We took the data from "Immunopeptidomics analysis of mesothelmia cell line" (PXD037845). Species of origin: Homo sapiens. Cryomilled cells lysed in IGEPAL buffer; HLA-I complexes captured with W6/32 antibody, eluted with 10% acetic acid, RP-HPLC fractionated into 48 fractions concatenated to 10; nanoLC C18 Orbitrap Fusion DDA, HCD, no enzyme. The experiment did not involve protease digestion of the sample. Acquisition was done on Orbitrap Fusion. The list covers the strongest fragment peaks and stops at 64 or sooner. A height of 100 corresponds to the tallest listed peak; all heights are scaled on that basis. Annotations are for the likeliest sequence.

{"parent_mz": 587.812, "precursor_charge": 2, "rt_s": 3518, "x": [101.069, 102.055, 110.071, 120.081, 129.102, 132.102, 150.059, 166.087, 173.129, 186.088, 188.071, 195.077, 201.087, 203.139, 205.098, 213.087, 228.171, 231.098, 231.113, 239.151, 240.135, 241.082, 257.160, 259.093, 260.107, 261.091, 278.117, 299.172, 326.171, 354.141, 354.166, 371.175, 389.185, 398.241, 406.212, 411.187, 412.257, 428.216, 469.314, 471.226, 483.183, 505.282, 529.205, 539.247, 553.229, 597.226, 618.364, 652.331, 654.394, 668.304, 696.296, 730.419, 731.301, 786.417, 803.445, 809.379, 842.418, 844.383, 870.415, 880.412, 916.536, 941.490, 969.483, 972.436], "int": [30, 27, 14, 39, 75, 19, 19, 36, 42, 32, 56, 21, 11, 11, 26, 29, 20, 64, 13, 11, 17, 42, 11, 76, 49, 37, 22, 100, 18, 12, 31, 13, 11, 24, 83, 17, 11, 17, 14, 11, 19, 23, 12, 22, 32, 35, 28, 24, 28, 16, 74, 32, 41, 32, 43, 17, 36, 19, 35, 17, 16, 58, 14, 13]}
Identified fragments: 101.069 Q immonium; 102.055 a1; 150.059 y1; 231.098 a2; 241.082 b2-H2O; 259.093 b2; 260.107 y2-H2O; 261.091 y2-NH3; 278.117 y2; 299.172 int IGQ; 354.166 b3-H2O; 389.185 y3-NH3; 398.241 int GQLV; 406.212 y3; 411.187 b4-H2O; 412.257 int IGQL; 428.216 int EIGQ; 469.314 int QLVK; 505.282 y4; 539.247 b5-H2O; 618.364 y5; 652.331 b6-H2O; 786.417 y7-NH3; 803.445 y7; 916.536 y8
Call: EEIGQLVKQM
Confidence: almost certain
Mods: none; Formula: C50H87N13O17S; Intensity explained: 45%; Bonds covered: 7 of 9; Protein match: Uroporphyrinogen decarboxylase (UROD, P06132); Protein positions: 315-324; Taxon: Homo sapiens; Observed mass: 1173.609 Da